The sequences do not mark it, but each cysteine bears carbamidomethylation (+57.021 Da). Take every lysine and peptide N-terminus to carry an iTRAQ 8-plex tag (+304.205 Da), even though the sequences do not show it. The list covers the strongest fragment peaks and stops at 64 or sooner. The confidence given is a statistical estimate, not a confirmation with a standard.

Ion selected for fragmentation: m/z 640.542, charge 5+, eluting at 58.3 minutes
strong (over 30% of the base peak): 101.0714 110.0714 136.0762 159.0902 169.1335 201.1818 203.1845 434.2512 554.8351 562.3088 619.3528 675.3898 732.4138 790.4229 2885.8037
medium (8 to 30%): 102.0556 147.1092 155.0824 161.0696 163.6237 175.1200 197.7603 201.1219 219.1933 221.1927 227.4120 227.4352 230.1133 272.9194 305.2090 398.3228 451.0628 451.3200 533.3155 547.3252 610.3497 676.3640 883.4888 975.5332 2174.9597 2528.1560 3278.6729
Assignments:
175.1200 → y1
547.3252 → y5
676.3640 → y6
554.8351 → y7^2
619.3528 → y8^2
790.4229 → y11^2
883.4888 → y12^2
434.2512 → b1
562.3088 → b2
675.3898 → b3
732.4138 → b4
610.3497 → y8-H2O^2
155.0824 → int(GP)
201.1219 → int(VT)
230.1133 → int(TQ)
101.0714 → Imm-Q
102.0556 → Imm-E
159.0902 → Imm-W
305.2090 → cleaved tag
Putative IDs:
1. EQLGPVTQEFWDNLEKETASLR [0.99]
Theoretical neutral mass: 3197.6818 Da
Intensity explained: 53%
Backbone bonds with an ion: 11 of 21
Residues the ladder does not order: P5-F10, D12-L14, T18-L21

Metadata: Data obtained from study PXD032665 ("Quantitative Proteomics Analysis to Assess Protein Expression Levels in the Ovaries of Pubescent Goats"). The sample was sourced from Capra hircus. The sample: strain: Anhui white goat; material: ovary; itraq mix: prepubertal and pubertal ovaries. Digestion of the proteins employed trypsin. Spectra from Q Exactive HF.